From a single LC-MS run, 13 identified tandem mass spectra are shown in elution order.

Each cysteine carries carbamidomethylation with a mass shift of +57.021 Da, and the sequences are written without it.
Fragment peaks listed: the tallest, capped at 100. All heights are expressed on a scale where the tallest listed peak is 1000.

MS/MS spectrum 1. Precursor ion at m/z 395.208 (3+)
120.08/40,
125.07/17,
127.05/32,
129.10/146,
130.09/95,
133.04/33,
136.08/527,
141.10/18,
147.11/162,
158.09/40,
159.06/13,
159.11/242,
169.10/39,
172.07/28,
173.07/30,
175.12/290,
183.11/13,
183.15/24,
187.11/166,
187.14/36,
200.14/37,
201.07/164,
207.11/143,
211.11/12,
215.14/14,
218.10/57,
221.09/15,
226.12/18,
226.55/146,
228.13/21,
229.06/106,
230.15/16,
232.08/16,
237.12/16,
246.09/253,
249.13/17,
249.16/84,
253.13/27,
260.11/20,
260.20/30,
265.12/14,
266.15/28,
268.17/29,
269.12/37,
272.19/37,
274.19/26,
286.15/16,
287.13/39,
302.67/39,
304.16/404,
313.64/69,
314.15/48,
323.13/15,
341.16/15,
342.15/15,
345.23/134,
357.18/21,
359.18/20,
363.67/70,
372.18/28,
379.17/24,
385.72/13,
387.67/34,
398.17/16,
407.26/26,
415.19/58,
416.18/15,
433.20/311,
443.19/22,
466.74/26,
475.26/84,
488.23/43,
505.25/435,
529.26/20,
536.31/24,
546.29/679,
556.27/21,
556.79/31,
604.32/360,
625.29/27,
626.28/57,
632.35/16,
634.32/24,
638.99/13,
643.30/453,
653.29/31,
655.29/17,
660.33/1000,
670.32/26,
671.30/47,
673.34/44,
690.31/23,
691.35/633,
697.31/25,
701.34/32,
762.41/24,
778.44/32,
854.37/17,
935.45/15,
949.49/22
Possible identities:
1. AYGNNKEFIK - fairly confident, 90%
Monoisotopic mass: 1182.6033 Da
From protein: Cellobiose phosphorylase (Ferpe_0439, H9UAN6)
Labelled peaks:
120.08 → immonium F
129.10 → y1-H2O
130.09 → y1-NH3
136.08 → immonium Y
147.11 → y1
207.11 → a2
260.20 → y2
407.26 → y3
466.74 → y8-NH3²⁺
475.26 → y8²⁺
536.31 → y4
556.79 → y9²⁺
778.44 → y6
949.49 → y8

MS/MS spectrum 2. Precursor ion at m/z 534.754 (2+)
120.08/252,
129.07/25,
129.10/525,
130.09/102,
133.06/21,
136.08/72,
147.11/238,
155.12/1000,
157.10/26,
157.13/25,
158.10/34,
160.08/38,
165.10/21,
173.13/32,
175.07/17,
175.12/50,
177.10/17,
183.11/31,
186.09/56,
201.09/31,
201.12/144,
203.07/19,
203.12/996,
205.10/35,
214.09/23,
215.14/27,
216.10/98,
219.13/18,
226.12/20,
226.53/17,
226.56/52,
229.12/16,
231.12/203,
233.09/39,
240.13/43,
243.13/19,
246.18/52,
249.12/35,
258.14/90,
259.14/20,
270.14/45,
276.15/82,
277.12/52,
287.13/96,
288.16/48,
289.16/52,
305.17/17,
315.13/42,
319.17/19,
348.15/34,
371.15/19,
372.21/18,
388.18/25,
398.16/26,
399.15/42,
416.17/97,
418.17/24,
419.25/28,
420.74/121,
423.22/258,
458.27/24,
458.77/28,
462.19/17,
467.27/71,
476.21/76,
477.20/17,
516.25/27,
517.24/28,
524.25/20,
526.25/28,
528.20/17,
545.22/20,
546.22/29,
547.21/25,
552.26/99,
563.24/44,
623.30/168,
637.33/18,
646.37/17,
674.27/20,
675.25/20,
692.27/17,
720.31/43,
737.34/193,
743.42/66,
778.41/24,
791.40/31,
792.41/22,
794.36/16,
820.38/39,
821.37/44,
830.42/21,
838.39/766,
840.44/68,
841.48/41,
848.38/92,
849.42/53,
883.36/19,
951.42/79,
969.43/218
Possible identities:
1. VMTNAEFEK - confident, 99%
Monoisotopic mass: 1067.4957 Da
From protein: 3-oxoacyl-(Acyl-carrier-protein) synthase III (Ferpe_0636, H9UB72)
Labelled peaks:
120.08 → immonium F
129.10 → y1-H2O
130.09 → y1-NH3
147.11 → y1
186.09 → internal NA
201.09 → internal AE
203.12 → a2
216.10 → internal TN
231.12 → b2
249.12 → internal EF-CO
258.14 → y2-H2O
276.15 → y2
277.12 → internal EF
287.13 → internal TNA
315.13 → internal NAE
348.15 → internal AEF
416.17 → internal TNAE
418.17 → internal MTNA
423.22 → y3
476.21 → y8-H2O²⁺
477.20 → internal AEFE
517.24 → b5
552.26 → y4
623.30 → y5
720.31 → y6-NH3
737.34 → y6
820.38 → y7-H2O
838.39 → y7
951.42 → y8-H2O
969.43 → y8

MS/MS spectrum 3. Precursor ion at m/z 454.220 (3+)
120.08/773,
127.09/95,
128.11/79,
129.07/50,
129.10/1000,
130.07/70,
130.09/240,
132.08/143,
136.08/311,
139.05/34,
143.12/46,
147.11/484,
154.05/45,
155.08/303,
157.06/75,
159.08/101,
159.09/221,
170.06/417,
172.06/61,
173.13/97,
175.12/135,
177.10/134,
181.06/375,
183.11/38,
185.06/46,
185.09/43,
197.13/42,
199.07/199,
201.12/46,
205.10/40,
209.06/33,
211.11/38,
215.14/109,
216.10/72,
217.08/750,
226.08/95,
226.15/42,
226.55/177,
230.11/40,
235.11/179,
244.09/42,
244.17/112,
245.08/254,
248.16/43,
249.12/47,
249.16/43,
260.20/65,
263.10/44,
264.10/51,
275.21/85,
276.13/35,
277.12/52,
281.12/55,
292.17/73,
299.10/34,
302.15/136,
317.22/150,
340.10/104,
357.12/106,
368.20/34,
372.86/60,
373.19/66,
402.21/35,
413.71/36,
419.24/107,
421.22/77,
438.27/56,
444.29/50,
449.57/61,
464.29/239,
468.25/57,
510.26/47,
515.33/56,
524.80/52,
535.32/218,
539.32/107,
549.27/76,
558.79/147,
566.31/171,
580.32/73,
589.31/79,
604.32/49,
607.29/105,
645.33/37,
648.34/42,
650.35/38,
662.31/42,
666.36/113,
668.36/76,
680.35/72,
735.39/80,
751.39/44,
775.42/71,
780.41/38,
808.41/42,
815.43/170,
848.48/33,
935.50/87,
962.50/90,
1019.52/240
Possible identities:
1. DEPGFFETYKK - confident, 99%
Monoisotopic mass: 1359.6347 Da
From protein: Oligoendopeptidase, pepF/M3 family (Ferpe_1906, H9UEL2)
Labelled peaks:
120.08 → immonium F
129.10 → y1-H2O
130.09 → y1-NH3
136.08 → immonium Y
147.11 → y1
217.08 → a2
245.08 → b2
275.21 → y2
302.15 → internal PGF
372.86 → y9³⁺
373.19 → y9³⁺ 13C
438.27 → y3
510.26 → y8²⁺
539.32 → y4
558.79 → y9²⁺
650.35 → y5-H2O
668.36 → y5
815.43 → y6
962.50 → y7
1019.52 → y8

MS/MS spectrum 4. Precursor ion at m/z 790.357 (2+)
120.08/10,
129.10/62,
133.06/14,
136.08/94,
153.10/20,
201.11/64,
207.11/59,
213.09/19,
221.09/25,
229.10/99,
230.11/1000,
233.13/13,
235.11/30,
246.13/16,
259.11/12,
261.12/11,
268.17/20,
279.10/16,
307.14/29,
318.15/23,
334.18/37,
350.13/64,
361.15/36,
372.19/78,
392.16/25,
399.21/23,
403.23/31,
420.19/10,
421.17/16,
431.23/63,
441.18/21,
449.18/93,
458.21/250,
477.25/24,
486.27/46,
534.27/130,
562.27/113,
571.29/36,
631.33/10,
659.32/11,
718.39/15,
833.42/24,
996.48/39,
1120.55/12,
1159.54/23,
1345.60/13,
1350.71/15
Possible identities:
1. AYDAYYDLQGICK - fairly confident, 90%
Monoisotopic mass: 1578.7024 Da
From protein: Esterase/lipase (Ferpe_1187, H9UCN7)
Labelled peaks:
129.10 → y1-H2O
136.08 → immonium Y
207.11 → a2
235.11 → b2
307.14 → y2
350.13 → b3
421.17 → b4
477.25 → y4
718.39 → y6
833.42 → y7
996.48 → y8
1159.54 → y9
1345.60 → y11

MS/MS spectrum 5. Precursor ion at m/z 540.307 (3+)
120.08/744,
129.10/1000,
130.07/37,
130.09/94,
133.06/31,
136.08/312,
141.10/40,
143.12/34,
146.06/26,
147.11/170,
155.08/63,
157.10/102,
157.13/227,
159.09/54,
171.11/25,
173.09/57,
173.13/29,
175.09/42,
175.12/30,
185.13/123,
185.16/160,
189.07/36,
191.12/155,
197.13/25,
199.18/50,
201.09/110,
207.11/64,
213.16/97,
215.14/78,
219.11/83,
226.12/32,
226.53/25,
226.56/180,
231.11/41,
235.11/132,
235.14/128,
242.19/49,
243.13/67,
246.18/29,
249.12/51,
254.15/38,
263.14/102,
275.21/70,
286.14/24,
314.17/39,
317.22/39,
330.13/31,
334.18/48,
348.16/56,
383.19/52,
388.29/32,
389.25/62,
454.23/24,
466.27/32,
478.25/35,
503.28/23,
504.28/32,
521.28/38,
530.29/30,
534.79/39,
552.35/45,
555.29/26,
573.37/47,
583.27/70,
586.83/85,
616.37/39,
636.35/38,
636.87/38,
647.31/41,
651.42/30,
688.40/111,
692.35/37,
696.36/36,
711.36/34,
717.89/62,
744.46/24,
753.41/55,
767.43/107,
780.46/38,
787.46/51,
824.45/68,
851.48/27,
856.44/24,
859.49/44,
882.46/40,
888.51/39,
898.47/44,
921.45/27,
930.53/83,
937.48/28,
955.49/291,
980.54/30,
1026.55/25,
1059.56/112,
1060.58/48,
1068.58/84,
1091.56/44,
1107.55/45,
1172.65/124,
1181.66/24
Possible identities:
1. IAYVLEADKLADAVK - confident, 99%
Monoisotopic mass: 1617.8978 Da
From protein: Aminotransferase (Ferpe_1560, H9UDN4)
Labelled peaks:
129.10 → y1-H2O
130.09 → y1-NH3
136.08 → immonium Y
147.11 → y1
157.13 → a2
185.13 → b2
246.18 → y2
286.14 → internal DAV
314.17 → internal LEA
317.22 → y3
334.18 → internal AYV
503.28 → y5
521.28 → y10-H2O²⁺
530.29 → y10²⁺
586.83 → y11²⁺
616.37 → y6
636.35 → y12²⁺
717.89 → y13²⁺
744.46 → y7
753.41 → y14²⁺
859.49 → y8
930.53 → y9
1059.56 → y10
1172.65 → y11

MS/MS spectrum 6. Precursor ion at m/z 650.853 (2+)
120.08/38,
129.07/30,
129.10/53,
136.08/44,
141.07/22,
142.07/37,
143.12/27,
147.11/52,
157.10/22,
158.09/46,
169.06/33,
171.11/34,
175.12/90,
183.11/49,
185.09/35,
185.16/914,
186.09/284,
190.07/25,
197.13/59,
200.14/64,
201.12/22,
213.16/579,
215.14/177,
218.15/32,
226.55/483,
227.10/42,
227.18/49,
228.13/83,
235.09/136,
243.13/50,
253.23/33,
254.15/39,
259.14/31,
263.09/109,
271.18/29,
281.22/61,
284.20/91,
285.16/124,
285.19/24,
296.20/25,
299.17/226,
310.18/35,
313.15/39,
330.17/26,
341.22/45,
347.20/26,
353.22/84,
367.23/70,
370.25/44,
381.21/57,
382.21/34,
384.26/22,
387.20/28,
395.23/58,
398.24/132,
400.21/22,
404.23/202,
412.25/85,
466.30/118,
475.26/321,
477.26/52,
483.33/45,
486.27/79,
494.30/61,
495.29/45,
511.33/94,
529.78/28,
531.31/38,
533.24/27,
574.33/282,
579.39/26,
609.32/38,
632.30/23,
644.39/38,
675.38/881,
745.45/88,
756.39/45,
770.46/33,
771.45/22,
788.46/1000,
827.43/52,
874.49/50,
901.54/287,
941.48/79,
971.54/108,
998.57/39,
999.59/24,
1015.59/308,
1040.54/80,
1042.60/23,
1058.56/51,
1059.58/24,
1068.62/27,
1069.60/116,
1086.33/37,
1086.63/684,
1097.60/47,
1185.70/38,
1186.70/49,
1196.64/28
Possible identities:
1. EISPETLAEIAK - fairly confident, 90%
Monoisotopic mass: 1299.6922 Da
From protein: Nitroreductase (Ferpe_0638, H9UB74)
Labelled peaks:
129.10 → y1-H2O
147.11 → y1
200.14 → y2-H2O
201.12 → y2-NH3
215.14 → a2
218.15 → y2
243.13 → b2
477.26 → y9-H2O²⁺
486.27 → y9²⁺
531.31 → y5
644.39 → y6
745.45 → y7
874.49 → y8
971.54 → y9
1058.56 → y10
Probably co-isolated: LVANLLTVAGATR, 2+, precursor 649.89. Ions: y1 175.12, b2 213.16, b3 284.20, y3 347.20, b4 398.24, y4 404.23, y5 475.26, b5 511.33, y6 574.33, y7 675.38, y8 788.46, y9 901.54, y10 1015.59, y11 1086.63

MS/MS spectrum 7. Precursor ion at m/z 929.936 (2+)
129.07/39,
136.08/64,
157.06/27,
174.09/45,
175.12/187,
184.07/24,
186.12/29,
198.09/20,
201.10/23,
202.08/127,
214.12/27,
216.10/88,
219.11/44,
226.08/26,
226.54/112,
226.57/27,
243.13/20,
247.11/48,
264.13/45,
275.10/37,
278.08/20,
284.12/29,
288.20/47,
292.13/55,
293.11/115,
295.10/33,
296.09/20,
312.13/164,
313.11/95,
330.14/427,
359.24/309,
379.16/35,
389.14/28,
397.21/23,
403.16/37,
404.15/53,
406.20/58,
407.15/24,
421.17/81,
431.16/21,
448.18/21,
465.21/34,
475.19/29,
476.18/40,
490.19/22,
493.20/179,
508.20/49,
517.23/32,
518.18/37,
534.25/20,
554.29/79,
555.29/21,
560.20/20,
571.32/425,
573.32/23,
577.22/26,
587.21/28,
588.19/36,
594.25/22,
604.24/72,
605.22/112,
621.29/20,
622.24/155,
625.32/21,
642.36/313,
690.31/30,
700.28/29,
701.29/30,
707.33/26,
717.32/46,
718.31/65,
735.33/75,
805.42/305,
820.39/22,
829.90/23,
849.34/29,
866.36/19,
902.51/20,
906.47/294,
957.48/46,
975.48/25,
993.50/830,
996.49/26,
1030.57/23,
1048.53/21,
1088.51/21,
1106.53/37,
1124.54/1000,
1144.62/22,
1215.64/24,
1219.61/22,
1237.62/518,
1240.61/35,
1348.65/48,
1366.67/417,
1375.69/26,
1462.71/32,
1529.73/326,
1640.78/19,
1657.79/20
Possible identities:
1. NSQYEIMSTYAPDALR - confident, 99%
Monoisotopic mass: 1857.8567 Da
From protein: ABC-type dipeptide/oligopeptide/nickel transport system, permease component (Ferpe_1460, H9UDD6)
Labelled peaks:
136.08 → immonium Y
174.09 → a2
175.12 → y1
184.07 → b2-H2O
198.09 → internal SQ-H2O
202.08 → b2
216.10 → internal SQ
243.13 → internal EI
264.13 → internal QY-CO
275.10 → internal YE-H2O
284.12 → internal APD
288.20 → y2
292.13 → internal QY
293.11 → internal YE
312.13 → b3-H2O
313.11 → b3-NH3
330.14 → b3
359.24 → y3
379.16 → internal SQY
397.21 → internal PDAL
403.16 → internal QYE-H2O
406.20 → internal YEI
421.17 → internal QYE
465.21 → a4
475.19 → b4-H2O
476.18 → b4-NH3
493.20 → b4
508.20 → internal SQYE
534.25 → internal QYEI
554.29 → y5-NH3
571.32 → y5
594.25 → a5
604.24 → b5-H2O
605.22 → b5-NH3
622.24 → b5
642.36 → y6
717.32 → b6-H2O
718.31 → b6-NH3
735.33 → b6
805.42 → y7
820.39 → y14-H2O²⁺
849.34 → b7-NH3
866.36 → b7
906.47 → y8
975.48 → y9-H2O
993.50 → y9
1106.53 → y10-H2O
1124.54 → y10
1219.61 → y11-H2O
1237.62 → y11
1348.65 → y12-H2O
1366.67 → y12
1529.73 → y13
1657.79 → y14

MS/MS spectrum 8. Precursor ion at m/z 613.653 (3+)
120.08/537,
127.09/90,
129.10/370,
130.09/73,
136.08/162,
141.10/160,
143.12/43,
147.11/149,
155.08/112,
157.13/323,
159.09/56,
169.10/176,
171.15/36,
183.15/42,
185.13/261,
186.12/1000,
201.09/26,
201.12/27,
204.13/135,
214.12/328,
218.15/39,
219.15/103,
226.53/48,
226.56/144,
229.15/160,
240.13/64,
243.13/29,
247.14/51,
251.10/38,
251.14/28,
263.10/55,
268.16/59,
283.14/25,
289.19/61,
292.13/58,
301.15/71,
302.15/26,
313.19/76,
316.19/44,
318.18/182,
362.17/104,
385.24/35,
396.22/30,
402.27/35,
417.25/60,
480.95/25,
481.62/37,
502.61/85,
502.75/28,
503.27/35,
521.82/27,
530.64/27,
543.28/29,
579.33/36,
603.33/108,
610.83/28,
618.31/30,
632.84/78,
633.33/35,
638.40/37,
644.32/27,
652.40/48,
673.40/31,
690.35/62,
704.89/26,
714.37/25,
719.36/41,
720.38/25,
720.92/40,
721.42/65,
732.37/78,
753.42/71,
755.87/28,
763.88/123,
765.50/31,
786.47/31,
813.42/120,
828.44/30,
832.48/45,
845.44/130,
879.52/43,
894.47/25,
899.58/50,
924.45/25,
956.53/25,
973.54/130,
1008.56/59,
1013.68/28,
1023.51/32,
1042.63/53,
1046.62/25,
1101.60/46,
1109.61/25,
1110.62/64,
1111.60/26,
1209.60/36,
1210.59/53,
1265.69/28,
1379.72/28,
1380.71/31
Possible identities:
1. NVVFDYQKLEWVNGK - confident, 99%
Monoisotopic mass: 1837.9363 Da
From protein: Glutamate--tRNA ligase (gltX, H9UC47)
Labelled peaks:
120.08 → immonium F
129.10 → y1-H2O
130.09 → y1-NH3
136.08 → immonium Y
147.11 → y1
159.09 → immonium W
186.12 → a2
204.13 → y2
214.12 → b2
219.15 → internal VF-CO
243.13 → internal LE
247.14 → internal VF
263.10 → internal FD
292.13 → internal YQ
301.15 → y3-NH3
313.19 → b3
318.18 → y3
362.17 → internal VFD
417.25 → y4
603.33 → y5
632.84 → y10²⁺
690.35 → y11²⁺
732.37 → y6
763.88 → y12²⁺
813.42 → y13²⁺
845.44 → y7
956.53 → y8-NH3
973.54 → y8
1101.60 → y9
Probably co-isolated: AIFPGIQGGPLM[+15.9949]HVIAAK, 3+, precursor 612.68. Ions: b2 185.13, y2 218.15, y3 289.19, y4 402.27, y6 638.40, y11 1109.61

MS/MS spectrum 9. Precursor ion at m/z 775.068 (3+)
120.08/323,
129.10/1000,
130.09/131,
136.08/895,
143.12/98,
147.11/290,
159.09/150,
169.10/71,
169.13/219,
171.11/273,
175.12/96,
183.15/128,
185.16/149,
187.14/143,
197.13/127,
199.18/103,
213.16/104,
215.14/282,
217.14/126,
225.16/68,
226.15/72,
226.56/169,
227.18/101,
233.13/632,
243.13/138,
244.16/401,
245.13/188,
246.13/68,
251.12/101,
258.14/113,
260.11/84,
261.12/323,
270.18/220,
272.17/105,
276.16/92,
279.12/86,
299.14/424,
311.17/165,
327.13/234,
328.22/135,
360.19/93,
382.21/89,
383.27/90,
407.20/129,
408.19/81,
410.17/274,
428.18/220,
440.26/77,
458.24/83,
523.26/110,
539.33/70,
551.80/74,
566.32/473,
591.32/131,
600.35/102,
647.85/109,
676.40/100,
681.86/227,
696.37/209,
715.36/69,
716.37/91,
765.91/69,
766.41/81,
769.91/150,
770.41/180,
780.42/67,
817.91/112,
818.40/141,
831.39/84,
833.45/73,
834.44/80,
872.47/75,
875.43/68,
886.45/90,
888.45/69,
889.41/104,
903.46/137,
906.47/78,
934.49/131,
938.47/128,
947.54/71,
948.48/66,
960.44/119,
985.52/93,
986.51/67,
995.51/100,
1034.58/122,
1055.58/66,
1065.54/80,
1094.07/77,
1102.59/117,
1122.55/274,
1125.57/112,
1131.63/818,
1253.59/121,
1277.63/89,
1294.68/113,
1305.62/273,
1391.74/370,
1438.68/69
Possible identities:
1. YYTLIMFPYPSGTLHVGHVK - confident, 99%
Monoisotopic mass: 2322.1871 Da
From protein: Leucine--tRNA ligase (leuS, H9U9L7)
Labelled peaks:
120.08 → immonium F
129.10 → y1-H2O
130.09 → y1-NH3
136.08 → immonium Y
147.11 → y1
299.14 → a2
327.13 → b2
328.22 → internal TLI
408.19 → internal FPY
410.17 → b3-H2O
428.18 → b3
440.26 → y4
523.26 → b4-H2O
539.33 → y5
566.32 → y11²⁺
647.85 → y12²⁺
696.37 → y13²⁺
769.91 → y14²⁺
770.41 → y14²⁺ 13C
947.54 → y9
1034.58 → y10
1131.63 → y11
1294.68 → y12
1391.74 → y13

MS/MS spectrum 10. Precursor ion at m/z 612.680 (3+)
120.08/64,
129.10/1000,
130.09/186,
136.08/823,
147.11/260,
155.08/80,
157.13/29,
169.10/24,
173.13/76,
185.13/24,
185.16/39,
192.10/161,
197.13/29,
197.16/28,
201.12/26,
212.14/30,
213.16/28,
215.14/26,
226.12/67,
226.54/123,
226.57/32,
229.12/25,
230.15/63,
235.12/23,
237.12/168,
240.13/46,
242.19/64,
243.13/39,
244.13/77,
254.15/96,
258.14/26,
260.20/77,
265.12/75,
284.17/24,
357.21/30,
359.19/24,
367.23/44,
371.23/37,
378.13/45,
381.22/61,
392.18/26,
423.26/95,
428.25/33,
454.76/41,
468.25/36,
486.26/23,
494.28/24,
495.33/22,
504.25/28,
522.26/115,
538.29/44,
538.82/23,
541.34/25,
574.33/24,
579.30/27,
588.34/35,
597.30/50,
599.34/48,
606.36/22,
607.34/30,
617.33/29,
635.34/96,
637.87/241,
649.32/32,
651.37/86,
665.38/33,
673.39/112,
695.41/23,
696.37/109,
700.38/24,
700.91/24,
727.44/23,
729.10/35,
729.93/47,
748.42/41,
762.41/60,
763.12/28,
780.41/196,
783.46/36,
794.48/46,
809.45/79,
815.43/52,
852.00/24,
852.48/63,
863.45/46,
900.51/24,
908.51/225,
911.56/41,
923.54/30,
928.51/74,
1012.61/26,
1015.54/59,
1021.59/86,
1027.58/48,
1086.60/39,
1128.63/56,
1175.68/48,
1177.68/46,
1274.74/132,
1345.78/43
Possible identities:
1. DDFLKPVLVIVESPHK - confident, 99%
Monoisotopic mass: 1835.0193 Da
From protein: Reverse gyrase (rgy, H9UDK4)
Labelled peaks:
120.08 → immonium F
129.10 → y1-H2O
130.09 → y1-NH3
147.11 → y1
226.12 → y4-NH3²⁺
284.17 → y2
378.13 → b3
381.22 → y3
454.76 → y8²⁺
468.25 → y4
574.33 → y15³⁺
579.30 → y5-H2O
597.30 → y5
696.37 → y6
794.48 → y14-H2O²⁺
809.45 → y7
815.43 → b7
852.00 → y15-H2O²⁺
852.48 → y15-NH3²⁺
900.51 → a8
908.51 → y8
928.51 → b8
1021.59 → y9
1027.58 → b9

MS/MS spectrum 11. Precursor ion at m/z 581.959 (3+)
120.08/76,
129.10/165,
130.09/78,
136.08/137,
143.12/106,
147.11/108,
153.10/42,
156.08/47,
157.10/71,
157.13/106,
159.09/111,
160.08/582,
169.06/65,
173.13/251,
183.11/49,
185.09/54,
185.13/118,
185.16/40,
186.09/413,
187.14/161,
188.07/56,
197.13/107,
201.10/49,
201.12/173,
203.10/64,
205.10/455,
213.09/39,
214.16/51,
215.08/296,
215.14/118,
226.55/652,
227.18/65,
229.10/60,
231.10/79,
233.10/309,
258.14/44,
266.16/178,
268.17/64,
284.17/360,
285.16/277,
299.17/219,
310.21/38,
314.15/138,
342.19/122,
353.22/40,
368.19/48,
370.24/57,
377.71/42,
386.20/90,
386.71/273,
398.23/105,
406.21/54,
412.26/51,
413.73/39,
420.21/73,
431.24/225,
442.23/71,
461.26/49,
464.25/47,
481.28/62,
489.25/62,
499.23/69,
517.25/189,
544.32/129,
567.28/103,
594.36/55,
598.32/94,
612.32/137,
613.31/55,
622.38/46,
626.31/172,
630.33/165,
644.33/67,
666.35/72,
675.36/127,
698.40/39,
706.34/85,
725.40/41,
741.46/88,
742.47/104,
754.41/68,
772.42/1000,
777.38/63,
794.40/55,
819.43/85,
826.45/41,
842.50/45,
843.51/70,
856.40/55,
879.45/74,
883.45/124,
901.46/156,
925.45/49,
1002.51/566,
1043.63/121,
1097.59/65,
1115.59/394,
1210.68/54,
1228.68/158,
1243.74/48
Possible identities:
1. KEAVDYLMQVFGSEK - fairly confident, 90%
Monoisotopic mass: 1742.8549 Da
From protein: CRISPR system Cms protein Csm5 (Ferpe_1550, H9UDM4)
Labelled peaks:
120.08 → immonium F
129.10 → y1-H2O
130.09 → y1-NH3
136.08 → immonium Y
147.11 → y1
258.14 → b2
420.21 → y4
567.28 → y5
666.35 → y6
706.34 → b6
777.38 → y7-NH3
794.40 → y7
819.43 → b7
925.45 → y8
Probably co-isolated: MTVGQILTEPMLFHK, 3+, precursor 582.31. Ions: b2 233.10, y2 284.17, y3 431.24, b5 517.25, y4 544.32, b6 630.33, y5 675.36, y6 772.42, y7 901.46, y8 1002.51, y9 1115.59, y10 1228.68

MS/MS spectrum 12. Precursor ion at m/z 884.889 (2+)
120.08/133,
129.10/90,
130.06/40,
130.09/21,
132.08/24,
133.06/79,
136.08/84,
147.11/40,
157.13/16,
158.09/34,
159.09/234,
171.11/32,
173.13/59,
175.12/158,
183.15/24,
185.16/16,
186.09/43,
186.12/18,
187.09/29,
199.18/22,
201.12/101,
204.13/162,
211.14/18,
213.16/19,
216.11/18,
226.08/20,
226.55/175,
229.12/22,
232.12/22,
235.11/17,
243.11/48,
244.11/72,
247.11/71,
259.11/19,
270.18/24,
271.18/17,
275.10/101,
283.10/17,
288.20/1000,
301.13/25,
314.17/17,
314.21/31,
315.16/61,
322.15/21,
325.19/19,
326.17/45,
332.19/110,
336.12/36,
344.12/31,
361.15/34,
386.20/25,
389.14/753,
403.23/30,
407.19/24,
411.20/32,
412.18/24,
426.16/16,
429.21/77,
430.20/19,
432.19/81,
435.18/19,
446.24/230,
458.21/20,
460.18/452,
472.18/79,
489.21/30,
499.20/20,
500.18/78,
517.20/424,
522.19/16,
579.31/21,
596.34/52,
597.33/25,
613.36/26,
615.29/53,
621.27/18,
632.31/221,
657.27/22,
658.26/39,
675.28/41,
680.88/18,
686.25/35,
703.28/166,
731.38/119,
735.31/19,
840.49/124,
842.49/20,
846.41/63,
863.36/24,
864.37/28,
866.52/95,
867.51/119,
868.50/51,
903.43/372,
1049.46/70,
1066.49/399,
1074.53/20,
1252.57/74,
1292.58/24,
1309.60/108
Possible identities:
1. [-17.0265]-QYNAGWYGDVWNQGK - confident, 99%
Monoisotopic mass: 1767.7641 Da
From protein: Carbohydrate ABC transporter substrate-binding protein, CUT1 family (Ferpe_0815, H9UBN8)
Labelled peaks:
129.10 → y1-H2O
130.09 → y1-NH3
136.08 → immonium Y
147.11 → y1
158.09 → internal NA-CO
159.09 → immonium W
186.09 → internal NA
186.12 → y2-H2O
204.13 → y2
216.11 → internal GW-CO
243.11 → internal NQ
244.11 → internal GW
247.11 → a2
275.10 → b2
301.13 → internal WN
315.16 → y3-NH3
332.19 → y3
336.12 → internal YGD
361.15 → a3
389.14 → b3
429.21 → y4-NH3
432.19 → a4
435.18 → internal YGDV
446.24 → y4
458.21 → internal GDVW
460.18 → b4
489.21 → a5
499.20 → b5-H2O
500.18 → b5-NH3
517.20 → b5
522.19 → internal WYGD
615.29 → y5-NH3
632.31 → y5
675.28 → a6
686.25 → b6-NH3
703.28 → b6
731.38 → y6
846.41 → y7
903.43 → y8
1049.46 → y9-NH3
1066.49 → y9
1252.57 → y10
1309.60 → y11

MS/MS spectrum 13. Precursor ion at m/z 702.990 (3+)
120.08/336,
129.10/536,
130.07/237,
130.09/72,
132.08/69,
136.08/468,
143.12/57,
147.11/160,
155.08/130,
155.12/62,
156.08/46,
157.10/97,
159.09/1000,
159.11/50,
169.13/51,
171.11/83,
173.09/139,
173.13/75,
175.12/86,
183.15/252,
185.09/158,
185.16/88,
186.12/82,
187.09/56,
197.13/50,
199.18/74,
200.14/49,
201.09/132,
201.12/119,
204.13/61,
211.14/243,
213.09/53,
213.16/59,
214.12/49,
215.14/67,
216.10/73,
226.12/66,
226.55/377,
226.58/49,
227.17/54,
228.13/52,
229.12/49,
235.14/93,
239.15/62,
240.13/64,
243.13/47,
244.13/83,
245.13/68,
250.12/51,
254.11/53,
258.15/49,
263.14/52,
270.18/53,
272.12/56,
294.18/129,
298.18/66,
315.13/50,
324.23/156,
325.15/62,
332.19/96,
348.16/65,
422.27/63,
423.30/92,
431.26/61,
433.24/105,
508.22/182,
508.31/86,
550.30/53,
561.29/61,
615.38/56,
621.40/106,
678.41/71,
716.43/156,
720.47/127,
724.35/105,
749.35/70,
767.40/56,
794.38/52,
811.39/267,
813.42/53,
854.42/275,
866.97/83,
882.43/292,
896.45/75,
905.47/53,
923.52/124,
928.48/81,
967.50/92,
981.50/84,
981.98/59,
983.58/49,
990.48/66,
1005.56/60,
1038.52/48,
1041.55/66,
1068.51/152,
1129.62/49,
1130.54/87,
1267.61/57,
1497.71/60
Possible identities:
1. EAAAEFAYWWASYQTGQK - confident, 99%
Monoisotopic mass: 2105.9483 Da
From protein: Carbohydrate ABC transporter substrate-binding protein, CUT1 family (Ferpe_1239, H9UCT4)
Labelled peaks:
120.08 → immonium F
129.10 → y1-H2O
130.09 → y1-NH3
136.08 → immonium Y
147.11 → y1
159.09 → immonium W
173.09 → a2
201.09 → b2
214.12 → internal AAA
244.13 → a3
254.11 → b3-H2O
258.15 → y2-NH3
272.12 → b3
325.15 → b4-H2O
332.19 → y3
348.16 → internal AEF
433.24 → y4
508.22 → internal WASY
724.35 → y6
811.39 → y7
882.43 → y8
1068.51 → y9

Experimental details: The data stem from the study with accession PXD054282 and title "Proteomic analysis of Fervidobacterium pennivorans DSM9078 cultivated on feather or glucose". The sample under study is from Fervidobacterium pennivorans DSM 9078. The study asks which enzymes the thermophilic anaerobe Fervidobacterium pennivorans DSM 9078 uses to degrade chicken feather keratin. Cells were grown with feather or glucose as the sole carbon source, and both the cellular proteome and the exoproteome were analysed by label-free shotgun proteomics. The sample: strain: DSM 9078; genome: CP003260. The digesting enzyme was trypsin. The experiment used Orbitrap Exploris 480 as its mass spectrometer.